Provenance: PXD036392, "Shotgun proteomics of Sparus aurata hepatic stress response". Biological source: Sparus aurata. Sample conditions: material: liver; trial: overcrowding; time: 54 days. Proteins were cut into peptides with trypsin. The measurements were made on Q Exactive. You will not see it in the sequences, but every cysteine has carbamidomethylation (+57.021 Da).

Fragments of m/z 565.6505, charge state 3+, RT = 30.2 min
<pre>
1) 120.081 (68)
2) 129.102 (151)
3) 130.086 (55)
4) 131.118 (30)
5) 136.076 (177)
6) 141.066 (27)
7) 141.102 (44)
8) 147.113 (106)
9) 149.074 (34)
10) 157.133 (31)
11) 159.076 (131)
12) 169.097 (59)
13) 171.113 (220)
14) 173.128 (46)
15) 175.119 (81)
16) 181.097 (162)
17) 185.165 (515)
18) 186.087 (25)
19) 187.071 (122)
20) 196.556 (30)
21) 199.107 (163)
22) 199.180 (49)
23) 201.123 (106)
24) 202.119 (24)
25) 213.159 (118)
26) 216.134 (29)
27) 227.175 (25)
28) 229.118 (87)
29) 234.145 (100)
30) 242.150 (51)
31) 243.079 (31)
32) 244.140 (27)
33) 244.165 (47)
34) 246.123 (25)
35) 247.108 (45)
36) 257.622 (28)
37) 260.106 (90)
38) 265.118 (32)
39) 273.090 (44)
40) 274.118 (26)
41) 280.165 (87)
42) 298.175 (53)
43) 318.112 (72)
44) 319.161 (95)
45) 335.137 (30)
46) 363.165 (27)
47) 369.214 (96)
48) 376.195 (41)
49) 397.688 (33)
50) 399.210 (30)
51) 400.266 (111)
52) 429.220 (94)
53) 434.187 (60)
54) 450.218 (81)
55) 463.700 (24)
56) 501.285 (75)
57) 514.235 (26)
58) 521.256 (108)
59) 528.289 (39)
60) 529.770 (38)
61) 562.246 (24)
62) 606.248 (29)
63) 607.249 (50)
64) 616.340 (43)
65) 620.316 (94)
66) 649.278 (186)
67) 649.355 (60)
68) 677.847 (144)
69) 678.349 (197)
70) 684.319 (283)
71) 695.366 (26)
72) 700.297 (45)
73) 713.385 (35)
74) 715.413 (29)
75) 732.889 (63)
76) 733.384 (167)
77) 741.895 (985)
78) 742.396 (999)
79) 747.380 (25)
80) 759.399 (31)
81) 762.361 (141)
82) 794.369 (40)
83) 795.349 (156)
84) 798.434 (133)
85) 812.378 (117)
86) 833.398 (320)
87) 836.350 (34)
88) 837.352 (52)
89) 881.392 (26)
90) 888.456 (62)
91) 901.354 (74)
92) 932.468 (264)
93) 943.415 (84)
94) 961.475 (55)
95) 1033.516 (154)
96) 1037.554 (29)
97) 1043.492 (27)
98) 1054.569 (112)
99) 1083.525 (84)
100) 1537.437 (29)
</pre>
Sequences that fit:
1. VIGQSRPPIMTDRPK, 99%
PTMs: none
Monoisotopic mass: 1693.9298 Da
Error: -0.1 ppm
Backbone bonds with an ion: 10 of 14
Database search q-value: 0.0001
Taxon: Sparus aurata
Peak labels: 147.113 [y1]; 244.165 [y2]; 400.266 [y3]; 616.340 [y5]; 747.380 [y6]; 1054.569 [y9]; 649.355 [y11++]; 713.385 [y12++]; 741.895 [y13++]; 798.434 [y14++]; 213.159 [b2]; 129.102 [y1-H2O]; 130.086 [y1-NH3]; 732.889 [y13-H2O++]; 733.384 [y13-NH3++]; 185.165 [a2]; 429.220 [internal GQSR]; 742.396 [y13++ iso1]
Another precursor seems to contribute: DAMQYASESK, 2+, precursor 565.25. Ions: 187.071 [b2]; 234.145 [y2]; 318.112 [b3]; 450.218 [y4]; 521.256 [y5]; 684.319 [y6]; 812.378 [y7]; 943.415 [y8]